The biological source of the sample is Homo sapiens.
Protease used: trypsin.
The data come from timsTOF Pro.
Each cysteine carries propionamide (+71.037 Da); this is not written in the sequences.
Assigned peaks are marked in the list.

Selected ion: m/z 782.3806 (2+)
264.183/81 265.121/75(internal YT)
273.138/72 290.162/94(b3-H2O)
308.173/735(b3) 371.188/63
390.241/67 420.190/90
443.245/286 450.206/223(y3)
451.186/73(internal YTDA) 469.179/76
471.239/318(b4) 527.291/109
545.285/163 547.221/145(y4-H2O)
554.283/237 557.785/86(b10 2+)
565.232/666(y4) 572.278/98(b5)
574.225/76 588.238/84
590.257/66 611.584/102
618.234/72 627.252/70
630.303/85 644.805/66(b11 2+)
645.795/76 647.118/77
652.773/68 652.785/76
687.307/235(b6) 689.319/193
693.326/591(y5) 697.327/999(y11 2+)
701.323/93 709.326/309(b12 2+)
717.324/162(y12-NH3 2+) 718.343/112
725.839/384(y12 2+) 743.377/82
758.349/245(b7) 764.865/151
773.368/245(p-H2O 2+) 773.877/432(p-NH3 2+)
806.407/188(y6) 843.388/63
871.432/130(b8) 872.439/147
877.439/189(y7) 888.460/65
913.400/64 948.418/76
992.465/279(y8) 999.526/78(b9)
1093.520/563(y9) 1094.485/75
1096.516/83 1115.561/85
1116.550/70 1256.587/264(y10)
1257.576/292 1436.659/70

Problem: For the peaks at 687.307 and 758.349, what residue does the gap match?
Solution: The residue mass of alanine (A) is 71.037, which matches the gap of 71.042.

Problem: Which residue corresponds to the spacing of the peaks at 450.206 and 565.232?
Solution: The residue mass of aspartate (D) is 115.027, which matches the gap of 115.026.

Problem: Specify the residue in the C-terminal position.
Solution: Lysine, written K.

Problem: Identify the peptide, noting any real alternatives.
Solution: LGHYTDAIKDCEK (99%)

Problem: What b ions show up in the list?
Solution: b3, b4, b5, b6, b7, b8, b9, b10, b11 and b12.

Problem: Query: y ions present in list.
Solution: y3, y4, y5, y6, y7, y8, y9, y10, y11 and y12.

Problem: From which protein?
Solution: Small glutamine-rich tetratricopeptide repeat-containing protein beta (SGTB, Q96EQ0), residues 132 to 144.